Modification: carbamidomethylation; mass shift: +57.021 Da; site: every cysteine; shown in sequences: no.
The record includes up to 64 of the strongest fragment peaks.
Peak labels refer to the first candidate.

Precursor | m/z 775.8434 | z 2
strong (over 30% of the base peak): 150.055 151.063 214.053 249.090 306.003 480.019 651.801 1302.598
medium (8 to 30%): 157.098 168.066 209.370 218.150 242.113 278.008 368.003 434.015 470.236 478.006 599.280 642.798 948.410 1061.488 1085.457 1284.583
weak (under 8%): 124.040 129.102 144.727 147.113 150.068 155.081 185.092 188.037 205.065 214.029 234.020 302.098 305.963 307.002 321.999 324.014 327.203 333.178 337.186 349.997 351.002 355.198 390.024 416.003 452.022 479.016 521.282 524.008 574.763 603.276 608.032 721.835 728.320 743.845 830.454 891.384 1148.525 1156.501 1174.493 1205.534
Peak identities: y1 +K = 147.113, y2 +A = 218.150, y3 +D = 333.178, y4 +H = 470.236, y5 +E = 599.280, y6 +E = 728.320, y7 +Y = 891.384, y8 +G = 948.410, y9 +L = 1061.488, y10 +S = 1148.525, y10++ = 574.763, y11 +G = 1205.534, y12 +P = 1302.598, y12++ = 651.801, b2 +TM[Oxidation] = 249.090, b6 = 603.276, y1-H2O = 129.102, y12-H2O = 1284.583, y12-H2O++ = 642.798, b2-CH4SO = 185.092, p-CH4SO++ = 743.845, internal PG = 155.081, internal PGS = 242.113, internal PGSL = 355.198
Proposed peptide: TM[Oxidation]PGSLGYEEHDAK
Probability: 99%
Next best: none found
Mods: oxidation on M2
Formula: C65H99N17O25S
Intensity explained: 44%
Bond coverage: 12 of 13
Neutral mass: 1549.672 Da

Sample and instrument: Sampled organism(s): Arabidopsis thaliana. Sample conditions: strain: Columbia-0; genotype: wild type. Enzyme used for proteolysis: trypsin. Precursors were fragmented using HCD; instrument: Q Exactive HF.